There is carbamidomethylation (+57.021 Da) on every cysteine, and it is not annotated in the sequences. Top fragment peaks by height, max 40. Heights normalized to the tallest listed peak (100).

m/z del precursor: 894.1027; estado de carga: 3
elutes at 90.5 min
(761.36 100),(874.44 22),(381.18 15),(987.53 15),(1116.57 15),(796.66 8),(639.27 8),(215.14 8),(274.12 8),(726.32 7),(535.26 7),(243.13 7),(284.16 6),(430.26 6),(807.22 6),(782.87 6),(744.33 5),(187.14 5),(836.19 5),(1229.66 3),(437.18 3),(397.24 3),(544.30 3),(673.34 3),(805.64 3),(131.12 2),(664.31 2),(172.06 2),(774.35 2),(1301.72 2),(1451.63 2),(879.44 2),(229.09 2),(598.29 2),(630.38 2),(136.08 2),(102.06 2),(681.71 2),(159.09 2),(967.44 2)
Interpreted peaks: y(4) = 535.26, y(5) = 664.31, y(6) = 761.36, y(6)^2 = 381.18, y(7) = 874.44, y(8) = 987.53, y(9) = 1116.57, y(10) = 1229.66, b(2) = 215.14, b(5) = 544.30, b(6) = 673.34, b(8) = 967.44, b(13) = 1451.63, y(6)-NH3 = 744.33, b(3)-H2O = 284.16, b(4)-H2O = 397.24, a(2) = 187.14, NN internal = 229.09, LE internal = 243.13, LC internal = 274.12, FM(ox)AA internal = 437.18, immonium E = 102.06
Shortlist:
#1 LTSLEEFM(ox)AANNNLELIPESLCR (99%)
Modified residues: oxidation on M8
Theoretical neutral mass: 2679.2884 Da
Precursor mass error: -0.8 ppm
Backbone bonds with an ion: 11 of 22
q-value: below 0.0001
Protein: Protein flightless-1 homolog (Flii, Q9JJ28)
Residues: 316-338
Measured neutral mass: 2679.286 Da

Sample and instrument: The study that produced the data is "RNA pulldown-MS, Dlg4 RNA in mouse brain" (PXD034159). Origin (species): Mus musculus. Conditions of this sample: material: brain lysate; extract: RNA pulldown eluate (biotin elution). Proteins were proteolysed with trypsin. MS/MS acquired on Q Exactive HF.